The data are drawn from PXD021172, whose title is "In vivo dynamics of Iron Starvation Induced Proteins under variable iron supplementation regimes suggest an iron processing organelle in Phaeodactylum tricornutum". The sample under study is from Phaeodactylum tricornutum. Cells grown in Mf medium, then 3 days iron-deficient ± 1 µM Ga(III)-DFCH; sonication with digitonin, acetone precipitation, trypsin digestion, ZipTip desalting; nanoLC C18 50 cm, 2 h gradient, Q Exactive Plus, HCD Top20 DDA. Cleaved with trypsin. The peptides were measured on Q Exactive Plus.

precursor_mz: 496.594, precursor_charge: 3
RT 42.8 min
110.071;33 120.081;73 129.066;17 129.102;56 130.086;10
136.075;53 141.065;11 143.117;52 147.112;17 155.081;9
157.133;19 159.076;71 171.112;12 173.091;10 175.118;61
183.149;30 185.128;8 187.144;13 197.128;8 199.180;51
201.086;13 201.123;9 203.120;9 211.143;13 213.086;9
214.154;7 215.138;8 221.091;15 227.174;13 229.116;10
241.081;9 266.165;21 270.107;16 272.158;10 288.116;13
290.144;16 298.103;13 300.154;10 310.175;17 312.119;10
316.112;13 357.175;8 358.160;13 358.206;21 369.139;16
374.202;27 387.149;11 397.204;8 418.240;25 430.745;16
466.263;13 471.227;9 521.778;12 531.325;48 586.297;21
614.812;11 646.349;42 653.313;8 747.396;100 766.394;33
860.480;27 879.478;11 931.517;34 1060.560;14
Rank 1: AGIE[Carbamidomethyl]EAITDLKDR - 50% / [Carbamidomethyl]-AGIEEAITDLKDR - 20% / none of these - 30%
Neutral mass: 1486.760 Da
Fragment assignments, taking the likeliest candidate:
110.071;33[n/a] 120.081;73[n/a] 129.066;17[b2] 129.102;56[n/a] 130.086;10[n/a]
136.075;53[n/a] 141.065;11[n/a] 143.117;52[n/a] 147.112;17[n/a] 155.081;9[n/a]
157.133;19[n/a] 159.076;71[n/a] 171.112;12[n/a] 173.091;10[n/a] 175.118;61[y1]
183.149;30[n/a] 185.128;8[n/a] 187.144;13[n/a] 197.128;8[n/a] 199.180;51[n/a]
201.086;13[n/a] 201.123;9[n/a] 203.120;9[n/a] 211.143;13[n/a] 213.086;9[n/a]
214.154;7[a3] 215.138;8[n/a] 221.091;15[n/a] 227.174;13[n/a] 229.116;10[n/a]
241.081;9[n/a] 266.165;21[y4 2+] 270.107;16[n/a] 272.158;10[n/a] 288.116;13[n/a]
290.144;16[y2] 298.103;13[n/a] 300.154;10[n/a] 310.175;17[n/a] 312.119;10[n/a]
316.112;13[n/a] 357.175;8[int(GIE[Carbamidomethyl])] 358.160;13[n/a] 358.206;21[n/a] 369.139;16[int(E[Carbamidomethyl]EA-H2O)]
374.202;27[y6 2+] 387.149;11[int(E[Carbamidomethyl]EA)] 397.204;8[n/a] 418.240;25[y3] 430.745;16[y7 2+]
466.263;13[y8 2+] 471.227;9[n/a] 521.778;12[y9-H2O 2+] 531.325;48[y4] 586.297;21[n/a]
614.812;11[y10-H2O 2+] 646.349;42[y5] 653.313;8[n/a] 747.396;100[y6] 766.394;33[n/a]
860.480;27[y7] 879.478;11[n/a] 931.517;34[y8] 1060.560;14[y9]